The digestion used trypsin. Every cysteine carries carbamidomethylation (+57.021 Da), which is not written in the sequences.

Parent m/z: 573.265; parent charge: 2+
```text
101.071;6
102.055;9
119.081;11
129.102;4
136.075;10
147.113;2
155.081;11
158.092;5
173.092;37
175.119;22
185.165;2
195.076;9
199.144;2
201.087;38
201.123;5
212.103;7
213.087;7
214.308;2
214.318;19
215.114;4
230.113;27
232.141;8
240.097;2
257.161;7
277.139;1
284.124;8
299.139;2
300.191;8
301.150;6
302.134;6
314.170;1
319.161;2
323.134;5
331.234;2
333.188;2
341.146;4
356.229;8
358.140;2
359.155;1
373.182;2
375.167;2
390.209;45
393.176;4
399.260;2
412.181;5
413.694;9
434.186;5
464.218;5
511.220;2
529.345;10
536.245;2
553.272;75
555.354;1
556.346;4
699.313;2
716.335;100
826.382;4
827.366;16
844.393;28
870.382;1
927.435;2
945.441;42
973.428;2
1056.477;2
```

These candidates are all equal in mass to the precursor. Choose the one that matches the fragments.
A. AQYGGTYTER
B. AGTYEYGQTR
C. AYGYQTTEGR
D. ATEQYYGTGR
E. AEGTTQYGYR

D
Matched b and y ions: 1 for A, 3 for B, 2 for C, 11 for D and 4 for E.

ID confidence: 99%
What each peak is:
175.119 y1
232.141 y2
333.188 y3
390.209 y4
553.272 y5
277.139 y5++
716.335 y6
844.393 y7
973.428 y8
173.092 b2
302.134 b3
158.092 y1-NH3
215.114 y2-NH3
373.182 y4-NH3
536.245 y5-NH3
699.313 y6-NH3
826.382 y7-H2O
827.366 y7-NH3
413.694 y7-H2O++
1056.477 y9-H2O
155.081 b2-H2O
284.124 b3-H2O
412.181 b4-H2O
341.146 TEQ-H2O internal
359.155 TEQ internal
101.071 Imm-Q
102.055 Imm-E
136.075 Imm-Y